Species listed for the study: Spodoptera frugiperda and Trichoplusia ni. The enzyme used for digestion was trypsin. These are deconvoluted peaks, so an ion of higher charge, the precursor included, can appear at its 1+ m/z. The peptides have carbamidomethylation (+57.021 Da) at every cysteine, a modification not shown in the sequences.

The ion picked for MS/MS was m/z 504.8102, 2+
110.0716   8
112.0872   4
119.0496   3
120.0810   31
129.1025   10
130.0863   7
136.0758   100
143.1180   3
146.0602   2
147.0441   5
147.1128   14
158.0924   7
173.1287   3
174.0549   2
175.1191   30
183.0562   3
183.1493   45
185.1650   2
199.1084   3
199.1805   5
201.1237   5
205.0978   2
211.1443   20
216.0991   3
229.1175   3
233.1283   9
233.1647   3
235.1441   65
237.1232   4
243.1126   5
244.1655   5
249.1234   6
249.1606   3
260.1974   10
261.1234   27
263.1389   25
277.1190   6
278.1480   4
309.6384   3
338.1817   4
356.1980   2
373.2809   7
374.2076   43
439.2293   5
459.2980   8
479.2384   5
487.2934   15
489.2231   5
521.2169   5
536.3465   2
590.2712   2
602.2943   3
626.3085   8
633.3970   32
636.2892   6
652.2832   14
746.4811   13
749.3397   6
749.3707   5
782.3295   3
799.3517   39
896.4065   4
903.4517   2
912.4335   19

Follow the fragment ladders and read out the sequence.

The precursor appears at m/z 504.8102 with charge 2+; its neutral mass is 1007.606 Da.

The y ladder begins at 19.018 (water plus a proton) and is read from the C-terminus:
y1 147.1128: +128.0950 = K
y2 260.1974: +113.0846 = L/I
y3 373.2809: +113.0835 = L/I
y4 536.3465: +163.0656 = Y
y5 633.3970: +97.0505 = P
y6 746.4811: +113.0841 = L/I
Beyond the last y ion, up to the whole peptide (MH+): 262.13 = a gap, perhaps V + Y

Reading, N- to C-terminus: <gap 262.13>LPYLLK (unresolved stretches are given as masses). Any L could be I.

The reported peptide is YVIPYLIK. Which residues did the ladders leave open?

262.13 = YV (calculated 262.132)
The peptide's calculated mass is 1007.606 Da.

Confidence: 0.99
Labelled peaks: 129.1025 = y1-18 | 130.0863 = y1-17 | 136.0758 = imm. Y | 147.1128 = y1 | 235.1441 = a2 | 260.1974 = y2 | 263.1389 = b2 | 373.2809 = y3 | 374.2076 = internal IPY | 487.2934 = internal IPYL | 536.3465 = y4 | 633.3970 = y5 | 746.4811 = y6